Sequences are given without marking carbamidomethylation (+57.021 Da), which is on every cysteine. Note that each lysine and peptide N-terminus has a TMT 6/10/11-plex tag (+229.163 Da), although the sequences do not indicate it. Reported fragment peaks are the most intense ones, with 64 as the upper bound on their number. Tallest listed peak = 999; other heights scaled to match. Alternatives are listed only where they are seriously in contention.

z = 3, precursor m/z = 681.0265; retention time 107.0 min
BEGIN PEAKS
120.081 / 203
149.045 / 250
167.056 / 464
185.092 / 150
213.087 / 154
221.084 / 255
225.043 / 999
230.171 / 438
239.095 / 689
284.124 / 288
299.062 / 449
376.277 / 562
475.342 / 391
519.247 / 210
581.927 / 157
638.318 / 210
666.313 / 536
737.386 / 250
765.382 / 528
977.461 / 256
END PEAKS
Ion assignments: [(376.277, "y1 +K"), (475.342, "y2 +V"), (519.247, "b2 +EC"), (666.313, "b3 +F"), (765.382, "b4 +V"), (977.461, "b6 +PD"), (638.318, "a3"), (737.386, "a4"), (284.124, "int PDA"), (120.081, "imm. F"), (230.171, "cleaved tag")]
Shortlist:
  ECFVPDAIEEFVK (0.99)
Modifications: only the fixed ones; Elemental formula: C88[13C]8H147N17[15N]2O27S; Theoretical neutral mass: 2040.0644 Da; Protein: Myosin heavy chain 7-like isoform X1 (myh7l, A0AC58H620)

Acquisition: The sample material stems from Danio rerio. Zebrafish were exposed for 21 days to the aromatase inhibitor fadrozole at 0, 0.1, 1 and 10 µg/L in a fish short-term reproduction assay to link aromatase inhibition with reproductive effects. Liver and gonad proteomes of each sex were quantified by TMT-6plex, with the dose groups and replicates pooled into one multiplexed run per tissue. Recorded for this sample: material: liver; time: 21 days exposure. Protease for the digest: trypsin. Note that the instrument was Q Exactive.